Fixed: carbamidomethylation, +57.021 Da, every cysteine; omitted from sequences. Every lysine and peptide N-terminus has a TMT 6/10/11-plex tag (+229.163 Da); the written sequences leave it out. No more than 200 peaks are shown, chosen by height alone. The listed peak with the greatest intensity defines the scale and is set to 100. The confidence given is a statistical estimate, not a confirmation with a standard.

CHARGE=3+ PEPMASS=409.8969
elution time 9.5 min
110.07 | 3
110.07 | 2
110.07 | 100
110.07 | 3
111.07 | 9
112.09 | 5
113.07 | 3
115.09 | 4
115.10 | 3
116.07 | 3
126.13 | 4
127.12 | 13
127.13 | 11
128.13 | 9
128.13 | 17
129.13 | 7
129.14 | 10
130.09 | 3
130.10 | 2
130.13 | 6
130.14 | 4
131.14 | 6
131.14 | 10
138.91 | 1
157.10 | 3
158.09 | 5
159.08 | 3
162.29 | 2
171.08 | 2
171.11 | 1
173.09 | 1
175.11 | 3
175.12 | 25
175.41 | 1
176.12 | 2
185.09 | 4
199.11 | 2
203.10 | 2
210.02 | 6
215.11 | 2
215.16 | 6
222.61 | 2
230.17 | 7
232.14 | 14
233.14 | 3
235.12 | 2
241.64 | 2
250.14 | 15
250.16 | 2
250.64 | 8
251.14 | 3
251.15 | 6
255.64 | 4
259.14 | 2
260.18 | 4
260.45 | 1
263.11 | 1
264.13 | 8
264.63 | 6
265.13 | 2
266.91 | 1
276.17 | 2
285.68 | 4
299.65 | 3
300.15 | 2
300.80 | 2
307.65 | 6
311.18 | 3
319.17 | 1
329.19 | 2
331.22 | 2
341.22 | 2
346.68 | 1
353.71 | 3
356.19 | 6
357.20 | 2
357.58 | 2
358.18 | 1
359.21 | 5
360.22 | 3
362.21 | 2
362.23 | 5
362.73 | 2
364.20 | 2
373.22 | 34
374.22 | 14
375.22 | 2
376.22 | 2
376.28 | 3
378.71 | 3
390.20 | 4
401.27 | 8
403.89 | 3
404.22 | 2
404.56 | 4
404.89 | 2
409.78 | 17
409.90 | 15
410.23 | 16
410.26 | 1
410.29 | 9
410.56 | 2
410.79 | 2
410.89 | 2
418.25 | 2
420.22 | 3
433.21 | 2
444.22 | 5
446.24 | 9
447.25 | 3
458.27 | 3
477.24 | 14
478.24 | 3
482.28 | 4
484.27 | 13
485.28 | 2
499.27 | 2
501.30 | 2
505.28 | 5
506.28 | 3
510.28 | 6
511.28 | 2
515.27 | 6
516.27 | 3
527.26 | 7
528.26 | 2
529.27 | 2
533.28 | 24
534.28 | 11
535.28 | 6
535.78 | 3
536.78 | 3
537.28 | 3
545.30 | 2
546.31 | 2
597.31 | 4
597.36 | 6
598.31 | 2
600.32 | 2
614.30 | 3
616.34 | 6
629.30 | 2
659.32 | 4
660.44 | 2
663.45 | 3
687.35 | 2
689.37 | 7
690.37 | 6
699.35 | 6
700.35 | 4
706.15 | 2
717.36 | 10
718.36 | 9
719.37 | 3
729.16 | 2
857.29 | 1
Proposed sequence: RDLHGTGSR - firm
PTMs: only the fixed ones; Formula: C47[13C]4H87N18[15N]O16; Theoretical neutral mass: 1226.6683 Da; Cleavages seen: 6 of 8; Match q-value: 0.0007; Precursor neutral mass: 1226.669 Da; Order not fixed by the main ion series: R1-D2, G7-S8
Identified fragments: H immonium = 110.07; H immonium isotope = 111.07; R-NH3 immonium = 112.09; tag reporter = 126.13; tag reporter = 127.12; tag reporter = 127.13; tag reporter = 128.13; tag reporter = 128.13; tag reporter = 129.13; tag reporter = 129.14; tag reporter = 130.13; tag reporter = 130.14; tag reporter = 131.14; tag reporter = 131.14; y1-NH3 = 158.09; y1 = 175.12; y1 isotope = 176.12; tag ion = 230.17; b2^2 = 251.15; y6^2 = 307.65; y3 = 319.17; y7^2 = 364.20; b4^2 = 376.22; precursor-H2O^3 = 403.89; precursor-NH3^3 = 404.22; precursor^3 = 409.90; precursor^3 isotope = 410.23; precursor^3 2nd isotope = 410.56; y4 = 420.22; y5 = 477.24; y5 isotope = 478.24; b2-NH3 = 484.27; b2-NH3 isotope = 485.28; b2 = 501.30; b3-NH3 = 597.36; y6 = 614.30
Likely interfering peptide: ESSPSHPTR (3+), giving y2 = 276.17; y3 = 373.22; b2 = 446.24; y4 = 510.28; b3 = 533.28; y5 = 597.31; b5 = 717.36

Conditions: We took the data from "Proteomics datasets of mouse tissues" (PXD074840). Organism(s): Mus musculus. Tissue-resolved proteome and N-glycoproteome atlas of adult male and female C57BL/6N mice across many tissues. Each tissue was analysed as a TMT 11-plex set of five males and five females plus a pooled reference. The enzyme used for digestion was trypsin. Setup: Orbitrap Exploris 240, HCD.